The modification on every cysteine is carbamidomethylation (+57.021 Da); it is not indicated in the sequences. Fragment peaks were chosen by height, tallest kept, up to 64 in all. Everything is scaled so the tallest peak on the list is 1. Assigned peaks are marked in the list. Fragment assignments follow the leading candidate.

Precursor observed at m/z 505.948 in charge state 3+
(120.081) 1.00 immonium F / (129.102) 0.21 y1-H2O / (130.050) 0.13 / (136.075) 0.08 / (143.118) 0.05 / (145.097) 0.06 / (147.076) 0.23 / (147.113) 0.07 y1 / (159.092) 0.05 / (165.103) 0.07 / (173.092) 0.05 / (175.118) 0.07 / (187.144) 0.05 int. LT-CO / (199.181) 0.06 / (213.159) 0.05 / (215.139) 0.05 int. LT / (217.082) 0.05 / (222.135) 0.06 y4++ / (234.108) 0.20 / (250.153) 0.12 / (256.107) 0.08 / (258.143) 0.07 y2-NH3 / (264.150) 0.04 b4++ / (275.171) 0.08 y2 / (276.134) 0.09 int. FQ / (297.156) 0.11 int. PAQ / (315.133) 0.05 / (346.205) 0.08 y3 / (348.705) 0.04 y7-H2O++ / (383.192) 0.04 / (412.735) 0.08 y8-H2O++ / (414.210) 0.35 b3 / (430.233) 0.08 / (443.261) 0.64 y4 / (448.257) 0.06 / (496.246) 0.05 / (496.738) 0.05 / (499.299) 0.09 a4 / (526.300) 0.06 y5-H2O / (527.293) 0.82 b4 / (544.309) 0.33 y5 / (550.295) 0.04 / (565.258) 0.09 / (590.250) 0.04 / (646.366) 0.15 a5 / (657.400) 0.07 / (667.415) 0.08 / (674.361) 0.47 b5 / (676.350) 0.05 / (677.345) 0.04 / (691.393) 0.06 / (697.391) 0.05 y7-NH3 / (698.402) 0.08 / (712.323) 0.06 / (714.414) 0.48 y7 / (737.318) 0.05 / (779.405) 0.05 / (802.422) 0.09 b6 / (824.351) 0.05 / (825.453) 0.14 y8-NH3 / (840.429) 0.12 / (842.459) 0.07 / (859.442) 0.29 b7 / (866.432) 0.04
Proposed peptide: RQEIFQGLTPAQK, almost certain, 99%
Mods: none
Calculated monoisotopic mass: 1514.8205 Da
Explained intensity: 69%
Backbone bonds with an ion: 10 of 12
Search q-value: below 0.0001

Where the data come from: Recorded for this sample: organism: Synechococcus; treatment: uninfected. Digestion of the proteins employed trypsin. MS instrument: Q Exactive | fragmentation: HCD.